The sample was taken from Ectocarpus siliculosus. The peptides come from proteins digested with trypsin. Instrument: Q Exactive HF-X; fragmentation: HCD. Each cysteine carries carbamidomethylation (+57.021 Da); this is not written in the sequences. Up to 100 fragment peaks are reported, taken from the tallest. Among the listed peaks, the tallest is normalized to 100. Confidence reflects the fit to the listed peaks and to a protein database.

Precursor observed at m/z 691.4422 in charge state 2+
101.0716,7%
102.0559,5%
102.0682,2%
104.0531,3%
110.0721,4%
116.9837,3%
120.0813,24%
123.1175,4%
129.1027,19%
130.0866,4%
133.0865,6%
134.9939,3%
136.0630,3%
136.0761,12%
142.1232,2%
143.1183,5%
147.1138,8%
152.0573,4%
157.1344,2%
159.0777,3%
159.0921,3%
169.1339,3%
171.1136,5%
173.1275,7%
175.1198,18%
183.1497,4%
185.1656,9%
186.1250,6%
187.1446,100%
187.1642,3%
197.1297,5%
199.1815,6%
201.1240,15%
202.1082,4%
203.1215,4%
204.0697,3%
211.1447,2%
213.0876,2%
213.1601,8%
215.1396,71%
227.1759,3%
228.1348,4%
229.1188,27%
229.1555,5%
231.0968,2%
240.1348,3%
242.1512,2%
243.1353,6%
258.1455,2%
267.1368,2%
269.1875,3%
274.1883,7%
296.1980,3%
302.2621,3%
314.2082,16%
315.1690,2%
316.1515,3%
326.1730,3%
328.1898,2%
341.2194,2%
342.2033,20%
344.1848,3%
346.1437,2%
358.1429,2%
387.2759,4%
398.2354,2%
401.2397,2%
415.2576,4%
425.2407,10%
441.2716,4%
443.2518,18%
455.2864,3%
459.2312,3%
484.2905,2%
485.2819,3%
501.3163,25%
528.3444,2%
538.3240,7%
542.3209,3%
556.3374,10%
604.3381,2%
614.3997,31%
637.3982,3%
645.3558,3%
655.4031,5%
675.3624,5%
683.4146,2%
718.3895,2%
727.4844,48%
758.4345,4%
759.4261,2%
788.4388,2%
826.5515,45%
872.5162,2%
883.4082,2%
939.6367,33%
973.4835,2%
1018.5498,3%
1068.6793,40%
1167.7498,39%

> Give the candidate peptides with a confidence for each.
TIVELVLLNLVR [99%]

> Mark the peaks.
immonium E = 102.0559, y1 = 175.1198, internal IV-CO = 185.1656, a2 = 187.1446, b2-H2O = 197.1297, internal LL-CO = 199.1815, internal VE-CO = 201.1240, internal IV = 213.1601, b2 = 215.1396, internal LL = 227.1759, internal LN = 228.1348, internal VE = 229.1188, internal EL = 243.1353, y2 = 274.1883, b3-H2O = 296.1980, b3 = 314.2082, internal LLN = 341.2194, internal IVE = 342.2033, y3 = 387.2759, a4 = 415.2576, b4-H2O = 425.2407, internal VELV = 441.2716, b4 = 443.2518, internal IVEL = 455.2864, y4-NH3 = 484.2905, y4 = 501.3163, a5 = 528.3444, b5-H2O = 538.3240, b5 = 556.3374, y5 = 614.3997, b6-H2O = 637.3982, b6 = 655.4031, y6 = 727.4844, y7 = 826.5515, y8 = 939.6367, y9 = 1068.6793, y10 = 1167.7498

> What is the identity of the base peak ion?
m/z 187.1446 is a2: the first 2 residues (TI), charge 1+, minus CO.

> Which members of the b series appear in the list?
b2, b3, b4, b5 and b6.

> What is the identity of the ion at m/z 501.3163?
Peak m/z 501.3163 -> y4: the last 4 residues (NLVR), charge 1+.